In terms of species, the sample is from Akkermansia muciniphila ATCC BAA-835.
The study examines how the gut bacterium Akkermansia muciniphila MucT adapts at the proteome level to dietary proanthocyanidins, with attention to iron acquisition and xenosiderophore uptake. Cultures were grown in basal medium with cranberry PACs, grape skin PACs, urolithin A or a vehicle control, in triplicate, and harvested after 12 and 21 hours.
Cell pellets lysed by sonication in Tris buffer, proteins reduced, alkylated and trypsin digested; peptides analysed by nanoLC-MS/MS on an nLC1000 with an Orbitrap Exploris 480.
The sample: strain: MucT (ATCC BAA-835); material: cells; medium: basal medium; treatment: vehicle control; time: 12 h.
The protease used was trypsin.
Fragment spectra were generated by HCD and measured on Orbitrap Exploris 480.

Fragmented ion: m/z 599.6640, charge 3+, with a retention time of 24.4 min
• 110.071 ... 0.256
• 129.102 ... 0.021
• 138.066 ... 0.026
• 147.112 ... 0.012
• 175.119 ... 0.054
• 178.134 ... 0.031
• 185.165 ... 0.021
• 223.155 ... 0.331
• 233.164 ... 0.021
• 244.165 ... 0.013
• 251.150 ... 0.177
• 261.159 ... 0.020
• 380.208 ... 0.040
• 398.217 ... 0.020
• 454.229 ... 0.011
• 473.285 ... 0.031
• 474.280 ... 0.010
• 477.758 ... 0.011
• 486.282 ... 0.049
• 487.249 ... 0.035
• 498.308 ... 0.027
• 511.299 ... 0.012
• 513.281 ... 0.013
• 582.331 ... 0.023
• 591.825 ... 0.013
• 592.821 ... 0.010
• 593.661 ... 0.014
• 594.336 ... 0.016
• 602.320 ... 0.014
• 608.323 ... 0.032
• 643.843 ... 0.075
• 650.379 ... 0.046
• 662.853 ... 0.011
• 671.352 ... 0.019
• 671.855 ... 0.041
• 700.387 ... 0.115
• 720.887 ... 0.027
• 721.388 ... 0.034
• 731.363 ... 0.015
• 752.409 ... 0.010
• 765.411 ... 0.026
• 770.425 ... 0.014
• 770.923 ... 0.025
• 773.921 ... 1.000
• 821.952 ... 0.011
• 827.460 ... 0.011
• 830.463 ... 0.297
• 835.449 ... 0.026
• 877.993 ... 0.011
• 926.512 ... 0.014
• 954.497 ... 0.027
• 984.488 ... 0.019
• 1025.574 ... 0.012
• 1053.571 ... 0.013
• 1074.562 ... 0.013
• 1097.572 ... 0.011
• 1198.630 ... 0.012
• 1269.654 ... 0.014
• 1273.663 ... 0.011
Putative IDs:
1. HIFLATLNREEAQVR (0.99)
Molecular formula: C79H129N25O23; Error: +0.5 ppm; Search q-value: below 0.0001; Protein match: PpiC-type peptidyl-prolyl cis-trans isomerase (Amuc_0167, B2ULW7); Location: 215-229; Protein's organism: Akkermansia muciniphila; Observed mass: 1795.970 Da; Order not shown by the fragments: T6-R9, A12-V14
Identified fragments:
y1: 175.12
y4: 473.29
y5: 602.32
y6: 731.36
y10^2: 608.32
y11^2: 643.84
y12^2: 700.39
y13^2: 773.92
y14^2: 830.46
b2: 251.15
b3: 398.22
b4: 511.30
b5: 582.33
b11^2: 662.85
y8-NH3: 984.49
y9-NH3: 1097.57
y10-NH3: 1198.63
y11-NH3: 1269.65
y13-NH3^2: 765.41
y14-NH3^2: 821.95
b3-H2O: 380.21
a2: 223.16
prec-H2O^3: 593.66
internal-IF-CO: 233.16
internal-IF: 261.16
internal-LNRE: 513.28
H immonium: 110.07